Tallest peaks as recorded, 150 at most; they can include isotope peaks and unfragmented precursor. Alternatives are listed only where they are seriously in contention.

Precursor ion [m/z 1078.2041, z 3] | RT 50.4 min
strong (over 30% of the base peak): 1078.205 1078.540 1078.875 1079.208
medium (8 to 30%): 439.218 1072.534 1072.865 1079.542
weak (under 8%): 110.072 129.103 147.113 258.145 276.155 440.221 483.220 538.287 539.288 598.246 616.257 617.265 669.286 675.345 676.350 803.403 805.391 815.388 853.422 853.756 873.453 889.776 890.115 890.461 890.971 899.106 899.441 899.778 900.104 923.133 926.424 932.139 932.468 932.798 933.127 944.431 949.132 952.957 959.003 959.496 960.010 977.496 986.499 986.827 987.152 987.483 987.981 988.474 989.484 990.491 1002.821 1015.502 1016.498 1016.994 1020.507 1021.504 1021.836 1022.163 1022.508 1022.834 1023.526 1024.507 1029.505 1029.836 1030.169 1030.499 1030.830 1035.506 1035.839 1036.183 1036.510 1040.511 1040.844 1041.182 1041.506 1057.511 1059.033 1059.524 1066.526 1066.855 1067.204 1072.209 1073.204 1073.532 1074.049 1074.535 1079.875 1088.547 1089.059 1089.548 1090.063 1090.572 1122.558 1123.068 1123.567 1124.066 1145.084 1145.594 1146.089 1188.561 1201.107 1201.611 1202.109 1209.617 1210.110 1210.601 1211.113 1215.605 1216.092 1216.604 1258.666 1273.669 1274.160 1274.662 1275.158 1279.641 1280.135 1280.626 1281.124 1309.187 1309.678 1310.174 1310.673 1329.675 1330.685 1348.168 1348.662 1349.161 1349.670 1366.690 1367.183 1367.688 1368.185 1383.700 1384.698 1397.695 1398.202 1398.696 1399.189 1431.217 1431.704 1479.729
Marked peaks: imm. H (110.072); y(1)-H2O+ (129.103); y(1)+ (147.113); y(2)-H2O+ (258.145); y(2)+ (276.155); y(3)+ (439.218); y(3)+ iso1 (440.221); b(6)-H2O+ (483.220); y(4)+ (538.287); y(4)+ iso1 (539.288); b(7)-H2O+ (598.246); b(7)+ (616.257); b(7)+ iso1 (617.265); b(8)-H2O+ (669.286); y(5)+ (675.345); y(5)+ iso1 (676.350); y(6)+ (803.403); b(15)++ (805.391); b(9)+ (815.388); y(14)++ (890.461); b(10)-H2O+ (926.424); b(10)+ (944.431); y(15)++ (959.003); y(15)++ iso1 (959.496); y(7)+ (989.484); y(7)+ iso1 (990.491); b(19)++ (1016.498); b(19)++ iso1 (1016.994); y(26)+++ (1021.504); y(26)+++ iso1 (1021.836); y(26)+++ iso2 (1022.163); y(27)+++ (1040.511); y(27)+++ iso1 (1040.844); y(27)+++ iso2 (1041.182); b(11)+ (1057.511); precursor-H2O+++ (1072.209); precursor-NH3+++ (1072.534); precursor-NH3+++ iso1 (1072.865); precursor-NH3+++ iso2 (1073.204); precursor-NH3+++ iso3 (1073.532); precursor+++ (1078.205); precursor+++ iso1 (1078.540); precursor+++ iso2 (1078.875); precursor+++ iso3 (1079.208); y(8)+ (1088.547); y(8)+ iso1 (1089.548); b(21)++ (1122.558); b(21)++ iso1 (1123.068); b(21)++ iso2 (1123.567); b(21)++ iso3 (1124.066); y(18)++ (1145.084); y(18)++ iso1 (1145.594); y(18)++ iso2 (1146.089); b(12)+ (1188.561); y(19)-NH3++ (1201.107); y(19)-NH3++ iso1 (1201.611); y(19)-NH3++ iso2 (1202.109); y(19)++ (1209.617); y(19)++ iso1 (1210.110); b(22)++ (1215.605); y(10)+ (1258.666); y(20)++ (1273.669); y(20)++ iso1 (1274.160); y(20)++ iso2 (1274.662); y(20)++ iso3 (1275.158); b(23)++ (1279.641); b(23)++ iso1 (1280.135); b(23)++ iso2 (1280.626); b(23)++ iso3 (1281.124); y(21)++ (1309.187); y(21)++ iso1 (1309.678); y(21)++ iso2 (1310.174); y(21)++ iso3 (1310.673); y(11)+ (1329.675); y(11)+ iso1 (1330.685); b(24)++ (1348.168); b(24)++ iso1 (1348.662); b(24)++ iso2 (1349.161); b(24)++ iso3 (1349.670); y(22)++ (1366.690); y(22)++ iso1 (1367.183); y(22)++ iso2 (1367.688); y(22)++ iso3 (1368.185); b(25)++ (1397.695); b(25)++ iso1 (1398.202); b(25)++ iso2 (1398.696); b(25)++ iso3 (1399.189); y(23)++ (1431.217)
Rank 1: LGGGSEDAKEIMQHRFFAGIVWQHVYEK (99%)
Modified residues: none
Monoisotopic mass: 3231.5924 Da
Matched intensity: 79%
Backbone bonds with an ion: 24 of 27
Source protein: RAC-alpha serine/threonine-protein kinase (AKT1, P31749)
Location: 392-419
Observed mass: 3231.590 Da
Stretches of unproven order: G3-S5

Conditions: The sample was obtained from Homo sapiens. Digest: trypsin. Fragmentation was carried out by HCD.